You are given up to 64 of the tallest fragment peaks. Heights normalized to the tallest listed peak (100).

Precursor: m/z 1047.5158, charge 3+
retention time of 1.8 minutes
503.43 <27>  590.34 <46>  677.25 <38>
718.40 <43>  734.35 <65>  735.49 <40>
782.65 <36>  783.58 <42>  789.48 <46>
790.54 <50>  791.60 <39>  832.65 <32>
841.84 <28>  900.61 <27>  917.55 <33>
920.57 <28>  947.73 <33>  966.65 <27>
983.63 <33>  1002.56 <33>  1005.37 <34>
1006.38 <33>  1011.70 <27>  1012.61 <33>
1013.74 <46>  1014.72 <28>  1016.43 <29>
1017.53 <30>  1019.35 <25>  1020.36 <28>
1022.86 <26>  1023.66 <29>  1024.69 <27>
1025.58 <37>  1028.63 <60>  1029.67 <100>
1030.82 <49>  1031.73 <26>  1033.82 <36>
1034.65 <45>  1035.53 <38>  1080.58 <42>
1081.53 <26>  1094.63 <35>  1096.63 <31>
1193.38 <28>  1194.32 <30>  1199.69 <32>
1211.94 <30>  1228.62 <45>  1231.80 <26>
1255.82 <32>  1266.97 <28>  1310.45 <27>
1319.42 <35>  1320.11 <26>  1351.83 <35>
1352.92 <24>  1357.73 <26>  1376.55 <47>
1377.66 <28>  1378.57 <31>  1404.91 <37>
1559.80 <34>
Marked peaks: y5 503.43 | y6 590.34 | y7 718.40 | y8 789.48 | y15^2+ 841.84 | y9 917.55 | b9 1002.56 | y18^2+ 1013.74 | y10 1080.58 | y10 M+1 1081.53 | b21^2+ 1211.94 | b11 1228.62 | b23^2+ 1320.11 | b12 1357.73 | b25^2+ 1404.91 | b14 1559.80
Peptide call: ELGSNEPFQLLETTP[Oxidation]QFIYQAQSGLTGR
Match confidence: 70%
Other possibilities: n/a
Measured neutral mass: 3139.526 Da

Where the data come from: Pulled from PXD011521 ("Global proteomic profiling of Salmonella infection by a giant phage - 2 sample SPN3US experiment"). The protease here was trypsin. The spectra were recorded on LTQ Orbitrap Velos. Fragment tolerance: 0.5 m/z.